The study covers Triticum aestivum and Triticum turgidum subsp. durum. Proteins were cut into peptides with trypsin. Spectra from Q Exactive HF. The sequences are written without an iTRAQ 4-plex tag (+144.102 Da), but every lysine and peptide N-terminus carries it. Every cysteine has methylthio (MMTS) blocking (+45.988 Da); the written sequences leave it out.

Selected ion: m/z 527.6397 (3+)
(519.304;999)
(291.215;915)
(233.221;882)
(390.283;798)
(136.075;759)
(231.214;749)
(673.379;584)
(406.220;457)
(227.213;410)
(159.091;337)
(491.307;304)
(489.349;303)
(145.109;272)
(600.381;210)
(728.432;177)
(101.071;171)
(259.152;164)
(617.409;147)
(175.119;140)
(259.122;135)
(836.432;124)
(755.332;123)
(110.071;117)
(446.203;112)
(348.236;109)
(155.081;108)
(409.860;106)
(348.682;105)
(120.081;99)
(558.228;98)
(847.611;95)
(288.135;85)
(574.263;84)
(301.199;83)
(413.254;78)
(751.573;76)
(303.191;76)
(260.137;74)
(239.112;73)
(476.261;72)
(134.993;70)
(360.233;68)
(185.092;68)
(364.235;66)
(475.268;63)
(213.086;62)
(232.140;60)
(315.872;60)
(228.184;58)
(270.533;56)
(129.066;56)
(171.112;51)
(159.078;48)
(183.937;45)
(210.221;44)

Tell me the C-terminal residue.
K = lysine.

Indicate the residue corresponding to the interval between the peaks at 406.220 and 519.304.
Gap 113.084: leucine or isoleucine (L/I), residue mass 113.084.

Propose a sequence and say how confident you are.
NFLPGYQQVVK, 99%

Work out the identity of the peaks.
101.07 imm. Q, 120.08 imm. F, 136.08 imm. Y, 145.11 intact tag, 155.08 internal PG, 259.15 b1, 291.22 y1, 390.28 y2, 406.22 b2, 446.20 internal PGYQ, 489.35 y3, 491.31 a3, 519.30 b3, 574.26 internal PGYQQ, 600.38 y4-NH3, 617.41 y4, 673.38 b5